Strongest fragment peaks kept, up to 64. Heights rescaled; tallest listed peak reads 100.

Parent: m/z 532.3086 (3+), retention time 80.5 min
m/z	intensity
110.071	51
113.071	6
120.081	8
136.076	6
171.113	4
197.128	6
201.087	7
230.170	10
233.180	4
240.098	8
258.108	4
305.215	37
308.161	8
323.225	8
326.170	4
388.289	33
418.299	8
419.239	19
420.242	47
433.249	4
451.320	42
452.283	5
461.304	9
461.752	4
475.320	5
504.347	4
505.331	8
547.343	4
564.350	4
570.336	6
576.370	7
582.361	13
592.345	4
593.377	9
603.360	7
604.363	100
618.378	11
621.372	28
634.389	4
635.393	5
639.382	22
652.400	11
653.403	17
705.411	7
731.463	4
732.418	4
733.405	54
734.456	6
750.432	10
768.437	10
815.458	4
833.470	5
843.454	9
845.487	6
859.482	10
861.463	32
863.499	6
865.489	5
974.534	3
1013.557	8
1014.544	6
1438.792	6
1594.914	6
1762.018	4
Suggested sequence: none found
Neutral mass: 1593.904 Da

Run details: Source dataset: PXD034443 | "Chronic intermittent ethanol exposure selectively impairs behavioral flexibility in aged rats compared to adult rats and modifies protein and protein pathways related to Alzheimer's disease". The sample was sourced from Rattus norvegicus. Recorded for this sample: material: hippocampus; time: young adult (8 weeks old at start); tmt mix: ethanol gavage and water gavage rats; fraction: 4. For digestion, trypsin was used. The data come from Q Exactive HF.